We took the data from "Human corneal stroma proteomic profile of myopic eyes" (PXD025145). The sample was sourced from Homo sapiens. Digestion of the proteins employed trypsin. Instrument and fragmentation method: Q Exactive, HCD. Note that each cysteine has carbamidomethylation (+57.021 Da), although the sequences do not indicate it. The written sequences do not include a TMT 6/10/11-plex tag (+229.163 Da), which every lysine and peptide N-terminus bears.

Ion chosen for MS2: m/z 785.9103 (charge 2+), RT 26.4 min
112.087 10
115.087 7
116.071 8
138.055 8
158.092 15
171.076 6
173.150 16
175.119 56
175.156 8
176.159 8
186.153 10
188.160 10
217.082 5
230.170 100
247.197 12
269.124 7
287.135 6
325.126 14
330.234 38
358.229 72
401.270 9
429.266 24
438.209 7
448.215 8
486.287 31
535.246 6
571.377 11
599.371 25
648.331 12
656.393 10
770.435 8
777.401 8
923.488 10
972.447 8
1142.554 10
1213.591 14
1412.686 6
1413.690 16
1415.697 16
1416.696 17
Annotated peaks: [(175.119, "y1+ +R"), (448.215, "y4+ +GSE"), (535.246, "y5+ +S"), (648.331, "y6+ +L"), (972.447, "y9+ +GNH(+15.99)"), (1142.554, "y11+ +GL"), (1213.591, "y12+ +A"), (358.229, "b1+ +Q"), (429.266, "b2+ +A"), (486.287, "b3+ +G"), (599.371, "b4+ +L"), (656.393, "b5+ +G"), (770.435, "b6+ +N"), (923.488, "b7+ +H(+15.99)"), (158.092, "y1-NH3+"), (287.135, "y2-NH3+"), (330.234, "a1+"), (401.270, "a2+"), (571.377, "a4+"), (777.401, "prec-NH3++"), (217.082, "internal SE"), (325.126, "internal GNH(+15.99)"), (438.209, "internal LGNH(+15.99)"), (112.087, "imm. R-NH3"), (230.170, "whole tag")]
Best match: QAGLGNH(+15.99)LSGSER, probability 0.90
Calculated monoisotopic mass: 1569.8062 Da | Precursor mass error: -0.1 ppm | Bond coverage: 10 of 12 | Species: Homo sapiens | Measured neutral mass: 1569.806 Da | Order not shown by the fragments: G10-E12